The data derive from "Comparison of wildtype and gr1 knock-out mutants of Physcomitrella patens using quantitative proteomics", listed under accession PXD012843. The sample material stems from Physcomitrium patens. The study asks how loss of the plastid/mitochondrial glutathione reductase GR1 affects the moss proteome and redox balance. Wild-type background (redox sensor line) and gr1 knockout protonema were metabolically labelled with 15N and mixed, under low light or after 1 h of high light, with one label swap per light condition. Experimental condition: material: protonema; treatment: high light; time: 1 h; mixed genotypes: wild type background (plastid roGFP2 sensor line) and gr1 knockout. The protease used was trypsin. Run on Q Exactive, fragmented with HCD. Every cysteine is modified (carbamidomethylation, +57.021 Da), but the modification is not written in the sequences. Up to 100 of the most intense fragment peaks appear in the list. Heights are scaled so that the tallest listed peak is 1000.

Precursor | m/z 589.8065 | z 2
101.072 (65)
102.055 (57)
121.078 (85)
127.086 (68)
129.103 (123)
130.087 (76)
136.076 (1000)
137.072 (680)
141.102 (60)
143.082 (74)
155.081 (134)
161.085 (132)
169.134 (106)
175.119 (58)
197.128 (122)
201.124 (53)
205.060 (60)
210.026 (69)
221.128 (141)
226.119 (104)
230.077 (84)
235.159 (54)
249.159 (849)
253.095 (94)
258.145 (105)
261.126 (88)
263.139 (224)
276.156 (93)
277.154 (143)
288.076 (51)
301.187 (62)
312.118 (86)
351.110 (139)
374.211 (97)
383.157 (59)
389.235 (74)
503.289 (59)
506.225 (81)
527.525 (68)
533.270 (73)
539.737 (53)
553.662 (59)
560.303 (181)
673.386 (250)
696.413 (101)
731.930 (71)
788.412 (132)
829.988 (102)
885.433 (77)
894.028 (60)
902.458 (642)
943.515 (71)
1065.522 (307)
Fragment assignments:
  276.156 y2 +EK
  389.235 y3 +I
  503.289 y4 +N
  560.303 y5 +G
  673.386 y6 +L
  788.412 y7 +D
  902.458 y8 +N
  1065.522 y9 +Y
  533.270 y9++
  277.154 b2 +IY
  506.225 b4 +ND
  129.103 y1-H2O
  130.087 y1-NH3
  258.145 y2-H2O
  885.433 b8-H2O
  249.159 a2
  230.077 ND internal
  102.055 immonium E
  136.076 immonium Y
First choice: IYNDLGNIEK 0.99
Elemental formula: C52H83N13O18 | Theoretical neutral mass: 1177.5979 Da | Share of listed intensity explained: 55% | Backbone bonds with an ion: 8 of 9 | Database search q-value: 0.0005 | From protein: Lipoxygenase (LOC112292817, A4ZFY7) | Location: 265-274 | Species: Physcomitrium patens | Order not shown by the fragments: E9-K10